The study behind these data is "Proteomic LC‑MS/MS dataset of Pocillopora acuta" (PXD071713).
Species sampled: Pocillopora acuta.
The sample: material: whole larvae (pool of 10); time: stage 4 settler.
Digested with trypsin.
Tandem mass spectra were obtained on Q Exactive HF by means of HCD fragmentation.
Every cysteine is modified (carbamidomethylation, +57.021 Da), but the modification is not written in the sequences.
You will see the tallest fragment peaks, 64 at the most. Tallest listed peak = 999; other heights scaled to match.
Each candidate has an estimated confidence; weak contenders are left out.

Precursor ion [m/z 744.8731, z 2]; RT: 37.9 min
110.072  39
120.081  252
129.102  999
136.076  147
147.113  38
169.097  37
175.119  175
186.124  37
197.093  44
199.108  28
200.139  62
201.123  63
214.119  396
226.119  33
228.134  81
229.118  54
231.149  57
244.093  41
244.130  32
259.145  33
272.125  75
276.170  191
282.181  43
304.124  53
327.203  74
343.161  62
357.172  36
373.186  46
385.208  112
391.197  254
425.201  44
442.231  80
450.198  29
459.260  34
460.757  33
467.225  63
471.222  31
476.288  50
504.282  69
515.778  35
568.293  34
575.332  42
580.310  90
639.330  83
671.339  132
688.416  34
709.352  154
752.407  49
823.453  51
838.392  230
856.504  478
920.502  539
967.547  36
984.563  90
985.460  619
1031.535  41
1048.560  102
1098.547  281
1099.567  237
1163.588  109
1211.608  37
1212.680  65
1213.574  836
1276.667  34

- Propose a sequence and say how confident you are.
    FKDIFEEIYER (0.99)

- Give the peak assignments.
  175.119 y1 +R | 467.225 y3 +YE | 580.310 y4 +I | 709.352 y5 +E | 838.392 y6 +E | 985.460 y7 +F | 1098.547 y8 +I | 1213.574 y9 +D | 671.339 y10^2+ +K | 276.170 b2 +FK | 391.197 b3 +D | 504.282 b4 +I | 450.198 y3-NH3 | 259.145 b2-NH3 | 373.186 b3-H2O | 476.288 a4 | 201.123 int. DI-CO | 229.118 int. DI | 244.130 int. KD | 120.081 Imm-F | 136.076 Imm-Y

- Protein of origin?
  Isocitrate dehydrogenase [NADP] (pdam_00014030, A0A3M6TUZ8, Pocillopora damicornis), residues 264 to 274 (not unique: other genes encoding it, 1).